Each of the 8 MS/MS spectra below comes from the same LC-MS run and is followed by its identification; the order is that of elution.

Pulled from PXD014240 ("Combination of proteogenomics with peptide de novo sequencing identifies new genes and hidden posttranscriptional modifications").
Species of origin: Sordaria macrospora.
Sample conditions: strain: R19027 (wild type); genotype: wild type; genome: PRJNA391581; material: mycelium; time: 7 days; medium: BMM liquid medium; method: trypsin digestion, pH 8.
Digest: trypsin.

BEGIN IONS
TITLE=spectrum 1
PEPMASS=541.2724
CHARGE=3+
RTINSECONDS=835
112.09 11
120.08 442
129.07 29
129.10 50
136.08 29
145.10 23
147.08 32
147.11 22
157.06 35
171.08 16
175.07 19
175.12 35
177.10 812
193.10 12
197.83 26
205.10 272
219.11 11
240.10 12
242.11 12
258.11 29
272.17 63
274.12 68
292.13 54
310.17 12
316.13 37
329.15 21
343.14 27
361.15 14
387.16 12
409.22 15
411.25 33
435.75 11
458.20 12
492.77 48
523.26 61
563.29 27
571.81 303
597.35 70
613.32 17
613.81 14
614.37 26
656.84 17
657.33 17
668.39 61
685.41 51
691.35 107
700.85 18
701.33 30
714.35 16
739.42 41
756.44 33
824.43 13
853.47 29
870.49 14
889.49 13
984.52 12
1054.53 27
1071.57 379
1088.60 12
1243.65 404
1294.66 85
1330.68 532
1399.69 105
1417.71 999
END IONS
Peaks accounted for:
1417.71	y14
177.10	a2
1330.68	y13
120.08	immonium F
1243.65	y12
1071.57	y10
571.81	y11++
205.10	b2
1399.69	y14-H2O
597.35	y5-NH3
274.12	b3-H2O
272.17	y2
668.39	y6-NH3
292.13	b3
685.41	y6
492.77	y9++
739.42	y7-NH3
175.12	y1
157.06	internal-SS-H2O
411.25	y3-NH3
756.44	y7
147.08	internal-SS-CO
853.47	y8-NH3
563.29	y11-NH3++
1054.53	y10-NH3
614.37	y5
175.07	internal-SS
700.85	y14-NH3++
657.33	y13-NH3++
656.84	y13-H2O++
613.32	y12-H2O++
870.49	y8
361.15	b4-H2O
613.81	y12-NH3++
984.52	y9
387.16	internal-ASNN
112.09	immonium R-NH3
435.75	y8++
Possible identities:
1. GFSSTASNNAASVRPR, probability 0.99
Backbone bonds with an ion: 12 of 15 | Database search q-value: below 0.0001 | Protein: Uncharacterized protein (SMACR_02592, A0A8S8ZZE7) | Order taken from the database: G1-F2, S12-R14

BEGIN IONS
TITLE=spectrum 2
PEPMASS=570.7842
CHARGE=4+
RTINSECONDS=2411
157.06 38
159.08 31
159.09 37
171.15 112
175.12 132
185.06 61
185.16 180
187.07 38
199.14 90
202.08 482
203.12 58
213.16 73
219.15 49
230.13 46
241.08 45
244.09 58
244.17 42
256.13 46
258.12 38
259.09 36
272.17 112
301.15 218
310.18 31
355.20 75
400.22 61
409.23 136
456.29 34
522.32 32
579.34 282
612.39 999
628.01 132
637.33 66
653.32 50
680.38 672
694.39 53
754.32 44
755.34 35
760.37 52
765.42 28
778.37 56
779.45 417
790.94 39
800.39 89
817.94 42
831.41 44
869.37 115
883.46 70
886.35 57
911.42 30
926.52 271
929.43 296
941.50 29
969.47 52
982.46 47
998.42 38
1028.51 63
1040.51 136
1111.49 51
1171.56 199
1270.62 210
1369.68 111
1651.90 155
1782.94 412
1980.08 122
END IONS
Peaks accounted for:
680.38	y6
779.45	y7
579.34	y5
926.52	y8
409.23	y3
175.12	y1
272.17	y2
244.09	b3
Possible identities:
1. GGEEDGARNPGSNLFVTGIHPR, probability 0.90
Backbone bonds with an ion: 8 of 21 | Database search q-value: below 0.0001 | Protein: RRM domain-containing protein (SMACR_04425, A0A8S8ZS41) | Order taken from the database: G1-E3, E4-L14, G18-I19
Likely interfering peptide: SNVVVMAATNRPNSIDPALRR, charge 4, m/z 571.06; its peaks: b2 202.08, b3 301.15, b4 400.22, y5 612.39, y15 1651.90, y16 1782.94

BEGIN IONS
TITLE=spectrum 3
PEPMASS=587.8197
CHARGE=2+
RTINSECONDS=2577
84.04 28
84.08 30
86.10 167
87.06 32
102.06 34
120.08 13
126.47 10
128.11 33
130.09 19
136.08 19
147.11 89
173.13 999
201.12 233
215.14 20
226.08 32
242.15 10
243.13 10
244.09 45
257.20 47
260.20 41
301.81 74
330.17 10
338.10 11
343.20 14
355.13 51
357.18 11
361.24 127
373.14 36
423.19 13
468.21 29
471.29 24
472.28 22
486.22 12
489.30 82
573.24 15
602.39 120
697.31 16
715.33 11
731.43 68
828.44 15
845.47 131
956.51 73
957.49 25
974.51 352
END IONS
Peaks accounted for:
173.13	a2
974.51	y8
201.12	b2
86.10	immonium L/I
845.47	y7
361.24	y3
602.39	y5
147.11	y1
489.30	y4
956.51	y8-H2O
731.43	y6
355.13	internal-ENE-H2O
244.09	internal-EN
260.20	y2
373.14	internal-ENE
102.06	immonium E
226.08	internal-EN-H2O
87.06	immonium N
84.08	immonium K-NH3
84.04	immonium E-H2O
957.49	y8-NH3
471.29	y4-H2O
472.28	y4-NH3
215.14	internal-TL
130.09	y1-NH3
828.44	y7-NH3
343.20	internal-LQT
486.22	internal-IENE
357.18	internal-IEN
243.13	internal-IE
330.17	b3
242.15	internal-LQ
Possible identities:
1. SIENELQTLK, probability 0.99
Backbone bonds with an ion: 8 of 9 | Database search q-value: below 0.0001 | Protein: Nucleoprotein TPR/MLP1 domain-containing protein (SMACR_00642, A0A8S8ZY40) | Order taken from the database: S1-I2

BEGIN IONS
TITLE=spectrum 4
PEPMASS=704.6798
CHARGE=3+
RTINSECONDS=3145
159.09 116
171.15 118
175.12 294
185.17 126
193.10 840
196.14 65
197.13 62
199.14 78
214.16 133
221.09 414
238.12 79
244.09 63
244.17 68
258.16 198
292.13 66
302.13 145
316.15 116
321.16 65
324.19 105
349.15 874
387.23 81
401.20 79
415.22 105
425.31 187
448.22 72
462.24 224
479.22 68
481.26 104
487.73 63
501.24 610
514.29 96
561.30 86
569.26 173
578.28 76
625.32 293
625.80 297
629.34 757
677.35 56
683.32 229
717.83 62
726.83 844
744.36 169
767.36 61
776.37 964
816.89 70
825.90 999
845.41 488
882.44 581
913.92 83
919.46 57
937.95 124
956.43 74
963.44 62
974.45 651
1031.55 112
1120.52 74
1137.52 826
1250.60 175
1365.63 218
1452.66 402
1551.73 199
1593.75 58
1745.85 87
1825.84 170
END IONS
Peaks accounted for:
825.90	y14++
776.37	y13++
349.15	b3
726.83	y12++
193.10	a2
1137.52	y9
629.34	y5
974.45	y8
501.24	y4
882.44	y15++
845.41	y7
221.09	b2
1452.66	y12
625.80	y10++
175.12	y1
683.32	y11++
462.24	b4
1365.63	y11
1551.73	y13
1250.60	y10
569.26	y9++
744.36	y6
302.13	internal-VSD
937.95	y16-NH3++
171.15	internal-VV-CO
316.15	internal-SDL
415.22	internal-VSDL
561.30	b5
401.20	internal-VVSD
199.14	internal-VV
816.89	y14-H2O++
479.22	y8-NH3++
292.13	internal-YQ
321.16	a3
487.73	y8++
717.83	y12-H2O++
767.36	y13-H2O++
Possible identities:
1. GYQIVVSDLYETDKPNDR, probability 0.99
Backbone bonds with an ion: 14 of 17 | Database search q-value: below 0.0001 | Protein: ER membrane protein complex subunit 1 (SMACR_01299, A0A8S8ZUR7) | Order taken from the database: G1-Y2, P15-D17

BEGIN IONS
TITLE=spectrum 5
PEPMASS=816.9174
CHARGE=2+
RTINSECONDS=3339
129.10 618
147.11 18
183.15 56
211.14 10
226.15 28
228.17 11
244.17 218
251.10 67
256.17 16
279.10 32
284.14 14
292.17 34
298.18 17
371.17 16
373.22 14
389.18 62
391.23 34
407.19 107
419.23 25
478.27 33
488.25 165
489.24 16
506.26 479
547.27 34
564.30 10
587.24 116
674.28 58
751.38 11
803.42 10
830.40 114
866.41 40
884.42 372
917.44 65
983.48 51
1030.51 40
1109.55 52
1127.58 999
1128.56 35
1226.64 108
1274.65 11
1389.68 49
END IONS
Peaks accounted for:
1127.58	y10
129.10	y1-H2O
506.26	b4
244.17	y2
488.25	b4-H2O
587.24	internal-PWSTD
830.40	y7
1226.64	y11
407.19	b3
251.10	a2
917.44	y8
389.18	b3-H2O
183.15	internal-PL-CO
1109.55	y10-H2O
1389.68	b12
1030.51	y9
292.17	internal-YK
391.23	internal-YKV
547.27	y5
478.27	a4
279.10	b2
226.15	y2-H2O
147.11	y1
298.18	internal-PLS
371.17	internal-SPW
489.24	b4-NH3
284.14	internal-PW
1274.65	b11
228.17	internal-KV
803.42	b7
211.14	internal-PL
564.30	y10++
Possible identities:
1. DYKVPLSPWSTDPK, probability 0.99
Backbone bonds with an ion: 10 of 13 | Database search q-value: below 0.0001 | Protein: S-adenosyl-L-methionine-dependent methyltransferase (SMACR_09840, A0A8S8Z961) | Order taken from the database: D1-Y2, P8-W9, S10-T11

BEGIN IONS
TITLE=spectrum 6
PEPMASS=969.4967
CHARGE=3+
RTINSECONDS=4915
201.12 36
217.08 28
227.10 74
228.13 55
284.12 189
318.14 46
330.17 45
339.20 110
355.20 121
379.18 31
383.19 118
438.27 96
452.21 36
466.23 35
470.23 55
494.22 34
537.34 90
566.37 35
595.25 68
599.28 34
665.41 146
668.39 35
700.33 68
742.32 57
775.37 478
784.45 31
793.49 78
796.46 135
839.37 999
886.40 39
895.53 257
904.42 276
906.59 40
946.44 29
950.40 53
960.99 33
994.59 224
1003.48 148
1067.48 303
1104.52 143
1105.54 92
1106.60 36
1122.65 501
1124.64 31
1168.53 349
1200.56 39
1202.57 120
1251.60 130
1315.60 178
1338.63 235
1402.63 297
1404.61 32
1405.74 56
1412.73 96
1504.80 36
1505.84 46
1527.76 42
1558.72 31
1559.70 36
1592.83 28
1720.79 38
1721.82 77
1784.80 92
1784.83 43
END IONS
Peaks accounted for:
839.37	y7
1122.65	b10
775.37	y7-CH4SO
1168.53	y10
1067.48	y9
1402.63	y12
904.42	y8-CH4SO
895.53	b8
1338.63	y12-CH4SO
994.59	b9
284.12	internal-PEG
1315.60	y11
1003.48	y9-CH4SO
796.46	b7
1251.60	y11-CH4SO
383.19	internal-PEGV
339.20	internal-PLQ
438.27	internal-PLQV
1784.80	y16
537.34	internal-PLQVV
227.10	internal-PE
595.25	y5
742.32	y6
228.13	internal-QV
470.23	internal-PEGVS
950.40	y8-H2O
330.17	b3
201.12	internal-TV
379.18	y3
1558.72	y14
217.08	b2
Possible identities:
1. TDLKPLQVVQPEGVSFTVEPFSEM[Oxidation]GR, probability 0.99
Backbone bonds with an ion: 15 of 25 | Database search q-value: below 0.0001 | Protein: Amine oxidase (SMACR_08598, A0A8S8ZVK4) | Order taken from the database: T1-D2, K4-Q7, P11-E12, G13-V14, V18-E19, S22-E23, M24-R26

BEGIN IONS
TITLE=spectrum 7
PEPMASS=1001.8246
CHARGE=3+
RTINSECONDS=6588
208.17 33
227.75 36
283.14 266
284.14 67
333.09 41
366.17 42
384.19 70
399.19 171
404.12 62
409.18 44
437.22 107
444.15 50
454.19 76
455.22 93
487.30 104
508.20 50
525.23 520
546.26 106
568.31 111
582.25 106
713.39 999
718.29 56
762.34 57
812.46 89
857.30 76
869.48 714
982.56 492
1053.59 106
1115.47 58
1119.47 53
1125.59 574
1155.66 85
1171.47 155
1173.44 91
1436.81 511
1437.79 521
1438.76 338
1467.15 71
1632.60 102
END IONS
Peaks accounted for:
713.39	y7
869.48	y9
525.23	b5
1436.81	y15
982.56	y10
283.14	internal-PGQ
1171.47	b11
568.31	internal-PGQTAI
582.25	b6
1053.59	y11
487.30	y5
812.46	y8
857.30	b8
454.19	b4
384.19	internal-PGQT
284.14	internal-PW
404.12	internal-AGC[Carbamidomethyl]D
508.20	b5-NH3
333.09	internal-GC[Carbamidomethyl]D
Possible identities:
1. [Gln->pyro-Glu]-QDLNAGC[Carbamidomethyl]DLNSPWLPGQTAIGVPEIAAGR, probability 0.90
Backbone bonds with an ion: 12 of 28 | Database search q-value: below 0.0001 | Protein: Uncharacterized protein (SMACR_03547, A0A8S9A658) | Order taken from the database: Q1-N4, C7-D8, L9-S11, P12-L14, P15-T18, P23-E24, I25-R29

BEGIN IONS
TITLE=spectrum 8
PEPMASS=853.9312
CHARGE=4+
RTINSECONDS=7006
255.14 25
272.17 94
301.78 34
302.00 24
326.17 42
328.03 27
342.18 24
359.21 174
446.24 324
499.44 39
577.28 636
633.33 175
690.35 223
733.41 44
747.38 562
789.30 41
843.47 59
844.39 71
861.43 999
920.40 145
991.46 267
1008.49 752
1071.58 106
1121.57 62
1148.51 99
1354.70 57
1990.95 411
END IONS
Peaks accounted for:
861.43	y8
1008.49	y9
577.28	y5
747.38	y7
1990.95	b18
446.24	y4
991.46	y9-NH3
690.35	y6
633.33	internal-PAVHLD
359.21	y3
920.40	b8
1148.51	b10
272.17	y2
844.39	y8-NH3
1121.57	y10
326.17	b3-H2O
255.14	y2-NH3
342.18	y3-NH3
Possible identities:
1. ITETC[Carbamidomethyl]SEVIDPAVHLDPLITSLFNGLMSSPR, probability 0.90
Backbone bonds with an ion: 12 of 30 | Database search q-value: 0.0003 | Protein: Importin-95 (SMACR_05454, A0A8S8ZI08) | Order taken from the database: I1-V8, I9-D10, P11-L18, I19-S21, P30-R31